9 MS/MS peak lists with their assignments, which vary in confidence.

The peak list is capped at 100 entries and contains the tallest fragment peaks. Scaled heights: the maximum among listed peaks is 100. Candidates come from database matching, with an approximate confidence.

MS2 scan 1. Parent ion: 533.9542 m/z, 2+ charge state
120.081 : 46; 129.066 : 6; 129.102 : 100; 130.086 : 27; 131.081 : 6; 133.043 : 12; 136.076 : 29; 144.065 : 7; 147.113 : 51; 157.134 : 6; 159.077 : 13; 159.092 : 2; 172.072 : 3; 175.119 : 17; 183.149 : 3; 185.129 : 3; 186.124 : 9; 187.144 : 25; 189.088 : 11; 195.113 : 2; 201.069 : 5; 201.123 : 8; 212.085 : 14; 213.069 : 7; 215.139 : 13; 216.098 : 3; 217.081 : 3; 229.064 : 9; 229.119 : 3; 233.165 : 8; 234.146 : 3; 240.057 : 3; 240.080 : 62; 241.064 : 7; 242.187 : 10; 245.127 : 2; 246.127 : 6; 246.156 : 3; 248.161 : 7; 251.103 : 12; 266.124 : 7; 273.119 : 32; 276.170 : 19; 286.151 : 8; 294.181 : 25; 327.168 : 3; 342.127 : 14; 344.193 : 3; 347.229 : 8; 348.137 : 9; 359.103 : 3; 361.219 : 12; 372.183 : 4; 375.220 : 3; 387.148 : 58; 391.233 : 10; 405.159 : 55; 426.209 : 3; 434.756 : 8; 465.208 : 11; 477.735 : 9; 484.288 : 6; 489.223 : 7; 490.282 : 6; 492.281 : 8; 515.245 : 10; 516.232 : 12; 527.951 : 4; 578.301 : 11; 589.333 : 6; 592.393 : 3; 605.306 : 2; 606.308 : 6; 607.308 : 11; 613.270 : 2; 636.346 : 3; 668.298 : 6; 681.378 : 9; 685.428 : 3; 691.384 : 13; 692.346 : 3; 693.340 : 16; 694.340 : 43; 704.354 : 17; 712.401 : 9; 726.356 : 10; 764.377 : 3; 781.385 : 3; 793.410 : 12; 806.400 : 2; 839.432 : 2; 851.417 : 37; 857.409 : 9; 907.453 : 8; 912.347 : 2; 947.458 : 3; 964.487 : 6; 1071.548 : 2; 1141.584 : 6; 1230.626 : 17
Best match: unassigned

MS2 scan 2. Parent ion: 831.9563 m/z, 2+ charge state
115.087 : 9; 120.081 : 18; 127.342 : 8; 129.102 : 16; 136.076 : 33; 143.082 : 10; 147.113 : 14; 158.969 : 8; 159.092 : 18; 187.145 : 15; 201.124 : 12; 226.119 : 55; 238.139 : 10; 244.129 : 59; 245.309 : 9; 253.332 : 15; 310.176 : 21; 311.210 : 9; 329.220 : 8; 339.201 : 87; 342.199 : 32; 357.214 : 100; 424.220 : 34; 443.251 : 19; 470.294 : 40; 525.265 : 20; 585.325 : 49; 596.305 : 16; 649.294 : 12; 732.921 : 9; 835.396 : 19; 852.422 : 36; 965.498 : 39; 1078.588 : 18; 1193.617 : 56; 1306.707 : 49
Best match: none found

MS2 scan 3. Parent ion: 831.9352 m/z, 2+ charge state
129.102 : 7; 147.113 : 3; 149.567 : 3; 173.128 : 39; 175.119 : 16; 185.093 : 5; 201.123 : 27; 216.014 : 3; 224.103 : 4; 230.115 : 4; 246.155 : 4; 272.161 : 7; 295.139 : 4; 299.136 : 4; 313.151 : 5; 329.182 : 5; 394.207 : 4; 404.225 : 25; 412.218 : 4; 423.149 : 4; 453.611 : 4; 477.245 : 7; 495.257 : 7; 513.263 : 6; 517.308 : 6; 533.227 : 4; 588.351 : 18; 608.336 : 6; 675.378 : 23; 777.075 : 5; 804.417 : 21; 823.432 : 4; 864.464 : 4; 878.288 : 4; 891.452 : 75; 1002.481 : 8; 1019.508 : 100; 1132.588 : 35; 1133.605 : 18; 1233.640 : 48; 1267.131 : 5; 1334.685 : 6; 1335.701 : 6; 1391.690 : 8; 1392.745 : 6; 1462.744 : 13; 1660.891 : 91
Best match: no reliable match

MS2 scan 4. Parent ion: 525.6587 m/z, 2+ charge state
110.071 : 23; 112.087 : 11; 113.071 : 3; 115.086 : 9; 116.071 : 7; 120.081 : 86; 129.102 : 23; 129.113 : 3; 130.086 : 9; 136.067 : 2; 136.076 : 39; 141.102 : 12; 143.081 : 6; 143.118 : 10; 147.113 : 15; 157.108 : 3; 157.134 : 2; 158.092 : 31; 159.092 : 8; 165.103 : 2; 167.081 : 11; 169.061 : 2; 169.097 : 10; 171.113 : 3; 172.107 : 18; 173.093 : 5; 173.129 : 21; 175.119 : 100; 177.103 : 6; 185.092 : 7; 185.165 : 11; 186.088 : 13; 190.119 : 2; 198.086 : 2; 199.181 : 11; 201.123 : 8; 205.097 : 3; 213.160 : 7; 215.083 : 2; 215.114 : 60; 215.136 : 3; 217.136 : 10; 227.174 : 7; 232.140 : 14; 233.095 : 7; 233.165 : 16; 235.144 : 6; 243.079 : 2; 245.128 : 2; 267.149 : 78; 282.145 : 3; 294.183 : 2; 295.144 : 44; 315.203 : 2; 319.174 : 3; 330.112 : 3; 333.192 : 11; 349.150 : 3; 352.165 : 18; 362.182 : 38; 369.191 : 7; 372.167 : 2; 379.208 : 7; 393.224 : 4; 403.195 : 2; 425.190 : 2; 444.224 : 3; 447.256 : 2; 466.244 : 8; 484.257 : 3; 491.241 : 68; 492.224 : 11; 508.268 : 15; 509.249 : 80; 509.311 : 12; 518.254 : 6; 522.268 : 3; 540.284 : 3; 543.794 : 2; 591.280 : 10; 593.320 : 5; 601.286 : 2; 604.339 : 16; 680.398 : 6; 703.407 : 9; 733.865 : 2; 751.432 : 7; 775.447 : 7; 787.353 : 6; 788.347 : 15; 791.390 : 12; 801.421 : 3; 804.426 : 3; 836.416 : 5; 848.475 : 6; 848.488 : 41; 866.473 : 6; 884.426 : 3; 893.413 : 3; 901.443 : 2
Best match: unknown

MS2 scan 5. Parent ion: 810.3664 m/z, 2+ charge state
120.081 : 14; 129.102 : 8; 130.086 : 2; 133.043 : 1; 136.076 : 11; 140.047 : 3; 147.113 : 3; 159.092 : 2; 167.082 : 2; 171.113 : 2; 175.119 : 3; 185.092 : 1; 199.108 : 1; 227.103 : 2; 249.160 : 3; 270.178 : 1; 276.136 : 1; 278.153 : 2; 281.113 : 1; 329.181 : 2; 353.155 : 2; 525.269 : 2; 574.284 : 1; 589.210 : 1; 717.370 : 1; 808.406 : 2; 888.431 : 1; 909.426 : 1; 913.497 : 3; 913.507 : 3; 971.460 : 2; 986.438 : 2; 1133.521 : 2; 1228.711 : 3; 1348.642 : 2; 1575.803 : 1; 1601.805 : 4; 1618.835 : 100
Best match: unassigned

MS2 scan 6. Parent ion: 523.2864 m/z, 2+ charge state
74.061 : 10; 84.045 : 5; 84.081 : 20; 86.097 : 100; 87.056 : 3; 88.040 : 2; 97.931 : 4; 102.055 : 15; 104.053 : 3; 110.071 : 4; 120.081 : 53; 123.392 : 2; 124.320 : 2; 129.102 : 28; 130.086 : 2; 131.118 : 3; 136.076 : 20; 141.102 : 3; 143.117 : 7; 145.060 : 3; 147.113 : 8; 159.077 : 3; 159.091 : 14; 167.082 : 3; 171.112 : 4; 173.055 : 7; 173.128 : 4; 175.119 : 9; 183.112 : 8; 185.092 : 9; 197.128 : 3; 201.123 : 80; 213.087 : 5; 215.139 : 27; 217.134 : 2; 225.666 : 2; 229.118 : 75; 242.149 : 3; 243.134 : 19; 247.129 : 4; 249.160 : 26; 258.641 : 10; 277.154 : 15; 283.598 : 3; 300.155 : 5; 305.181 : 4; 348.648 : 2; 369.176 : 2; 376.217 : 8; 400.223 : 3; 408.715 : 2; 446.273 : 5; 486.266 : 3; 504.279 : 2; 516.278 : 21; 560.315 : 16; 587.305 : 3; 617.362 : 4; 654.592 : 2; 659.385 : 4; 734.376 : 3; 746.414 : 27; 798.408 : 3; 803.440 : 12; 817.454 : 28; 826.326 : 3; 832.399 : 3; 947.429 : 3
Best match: no peptide assigned

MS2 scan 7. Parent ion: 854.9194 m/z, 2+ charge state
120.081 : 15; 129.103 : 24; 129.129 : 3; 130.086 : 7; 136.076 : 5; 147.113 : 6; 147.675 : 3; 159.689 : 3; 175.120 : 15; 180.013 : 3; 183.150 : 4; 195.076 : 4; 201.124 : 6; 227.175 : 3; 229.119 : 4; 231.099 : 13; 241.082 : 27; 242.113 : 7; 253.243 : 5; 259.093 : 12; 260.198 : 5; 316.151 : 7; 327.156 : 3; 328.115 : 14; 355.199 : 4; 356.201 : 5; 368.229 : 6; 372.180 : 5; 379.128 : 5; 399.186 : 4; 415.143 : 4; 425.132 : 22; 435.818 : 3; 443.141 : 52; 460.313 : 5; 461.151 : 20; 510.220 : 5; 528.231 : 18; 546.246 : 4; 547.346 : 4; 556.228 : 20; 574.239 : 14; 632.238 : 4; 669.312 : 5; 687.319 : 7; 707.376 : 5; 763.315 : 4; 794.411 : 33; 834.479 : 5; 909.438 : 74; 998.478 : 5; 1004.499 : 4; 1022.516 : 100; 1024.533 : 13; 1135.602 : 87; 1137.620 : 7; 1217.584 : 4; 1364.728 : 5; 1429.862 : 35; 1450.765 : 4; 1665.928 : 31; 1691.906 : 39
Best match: unidentified

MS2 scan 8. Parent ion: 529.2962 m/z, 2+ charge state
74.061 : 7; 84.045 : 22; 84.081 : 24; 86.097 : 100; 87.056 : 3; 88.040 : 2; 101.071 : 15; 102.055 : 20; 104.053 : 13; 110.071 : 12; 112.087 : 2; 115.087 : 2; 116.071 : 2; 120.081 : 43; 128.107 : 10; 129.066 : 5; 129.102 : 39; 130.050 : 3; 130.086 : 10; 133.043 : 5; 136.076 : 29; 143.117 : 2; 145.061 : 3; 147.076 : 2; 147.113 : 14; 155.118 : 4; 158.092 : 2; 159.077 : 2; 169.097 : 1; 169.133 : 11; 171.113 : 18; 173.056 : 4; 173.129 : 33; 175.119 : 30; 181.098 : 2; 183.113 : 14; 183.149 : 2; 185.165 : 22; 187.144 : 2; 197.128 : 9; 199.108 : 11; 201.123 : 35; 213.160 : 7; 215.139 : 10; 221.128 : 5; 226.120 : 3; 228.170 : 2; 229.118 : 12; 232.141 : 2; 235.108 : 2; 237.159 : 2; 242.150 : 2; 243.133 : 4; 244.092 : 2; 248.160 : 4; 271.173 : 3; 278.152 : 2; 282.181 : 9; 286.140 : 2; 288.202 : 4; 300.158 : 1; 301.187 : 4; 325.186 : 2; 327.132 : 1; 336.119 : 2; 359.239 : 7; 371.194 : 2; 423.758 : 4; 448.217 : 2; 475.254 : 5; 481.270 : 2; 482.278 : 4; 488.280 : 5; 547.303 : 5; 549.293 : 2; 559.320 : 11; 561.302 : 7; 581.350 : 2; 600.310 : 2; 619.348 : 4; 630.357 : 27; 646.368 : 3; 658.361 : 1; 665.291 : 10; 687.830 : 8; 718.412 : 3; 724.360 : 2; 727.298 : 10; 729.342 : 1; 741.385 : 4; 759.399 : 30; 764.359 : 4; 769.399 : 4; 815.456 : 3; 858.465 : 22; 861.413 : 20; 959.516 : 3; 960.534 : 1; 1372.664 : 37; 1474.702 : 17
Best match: no reliable match

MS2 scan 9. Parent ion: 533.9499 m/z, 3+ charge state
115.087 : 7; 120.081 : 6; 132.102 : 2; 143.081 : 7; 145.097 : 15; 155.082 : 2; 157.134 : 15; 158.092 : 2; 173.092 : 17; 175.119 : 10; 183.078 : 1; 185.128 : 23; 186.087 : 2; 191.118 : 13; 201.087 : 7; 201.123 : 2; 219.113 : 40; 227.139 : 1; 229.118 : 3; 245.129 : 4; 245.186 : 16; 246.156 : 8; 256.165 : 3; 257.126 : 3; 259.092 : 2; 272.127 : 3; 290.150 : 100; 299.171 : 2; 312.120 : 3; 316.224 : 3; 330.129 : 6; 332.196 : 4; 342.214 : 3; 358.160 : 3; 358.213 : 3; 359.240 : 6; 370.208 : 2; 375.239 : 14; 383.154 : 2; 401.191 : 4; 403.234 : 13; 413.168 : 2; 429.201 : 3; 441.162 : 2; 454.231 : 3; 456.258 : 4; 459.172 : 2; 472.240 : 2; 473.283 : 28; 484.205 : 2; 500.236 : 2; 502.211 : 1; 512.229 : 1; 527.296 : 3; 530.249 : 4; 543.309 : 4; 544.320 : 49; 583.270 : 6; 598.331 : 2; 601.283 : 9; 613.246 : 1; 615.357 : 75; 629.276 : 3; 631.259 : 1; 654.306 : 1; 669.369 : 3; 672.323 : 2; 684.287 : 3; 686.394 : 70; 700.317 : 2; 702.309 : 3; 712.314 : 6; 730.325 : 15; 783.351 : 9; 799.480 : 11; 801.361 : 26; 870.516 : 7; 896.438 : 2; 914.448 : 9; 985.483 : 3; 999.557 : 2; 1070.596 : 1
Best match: unidentified

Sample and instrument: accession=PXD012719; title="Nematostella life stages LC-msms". Sample from Nematostella vectensis. The peptides come from proteins digested with trypsin. MS/MS acquired on Q Exactive. Fragment peaks have been charge-reduced to 1+ wherever their charge could be determined.